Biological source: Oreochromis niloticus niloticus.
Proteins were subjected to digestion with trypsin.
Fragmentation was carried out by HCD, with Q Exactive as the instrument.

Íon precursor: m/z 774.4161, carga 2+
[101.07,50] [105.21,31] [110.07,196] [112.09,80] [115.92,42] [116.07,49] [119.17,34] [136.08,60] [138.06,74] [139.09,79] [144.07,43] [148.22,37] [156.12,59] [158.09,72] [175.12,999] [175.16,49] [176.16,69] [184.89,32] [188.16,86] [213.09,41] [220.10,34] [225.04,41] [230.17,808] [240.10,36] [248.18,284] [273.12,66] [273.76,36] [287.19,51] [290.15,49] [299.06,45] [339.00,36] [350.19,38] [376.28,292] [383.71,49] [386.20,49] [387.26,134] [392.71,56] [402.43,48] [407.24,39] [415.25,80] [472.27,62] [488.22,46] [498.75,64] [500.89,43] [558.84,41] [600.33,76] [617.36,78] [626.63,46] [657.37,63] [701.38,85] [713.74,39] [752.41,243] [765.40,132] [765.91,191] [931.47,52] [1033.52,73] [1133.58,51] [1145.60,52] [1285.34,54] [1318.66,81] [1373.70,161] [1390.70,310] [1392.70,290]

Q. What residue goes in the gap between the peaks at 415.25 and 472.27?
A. Gap of 57.02 observed, consistent with residue mass 57.02 for glycine (G).

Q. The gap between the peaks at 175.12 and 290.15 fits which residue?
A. Gap: 115.03 | Match: aspartate (D) | Residue mass: 115.03

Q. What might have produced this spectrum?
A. (tmt)-GQGQTTETLLDR
Confidence in the match: very strong, 99%
Also possible: nothing close

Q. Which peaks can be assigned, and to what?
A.
175.12: y(1)
230.17: tag ion
765.91: p-NH3++
387.26: a(2)
701.38: b(5)
415.25: b(2)
112.09: immonium R-NH3
617.36: y(5)
600.33: b(4)
158.09: y(1)-NH3
273.12: y(2)-NH3
472.27: b(3)
1145.60: b(9)
931.47: b(7)
287.19: b(1)
1133.58: y(10)
101.07: immonium Q
290.15: y(2)
386.20: y(3)-NH3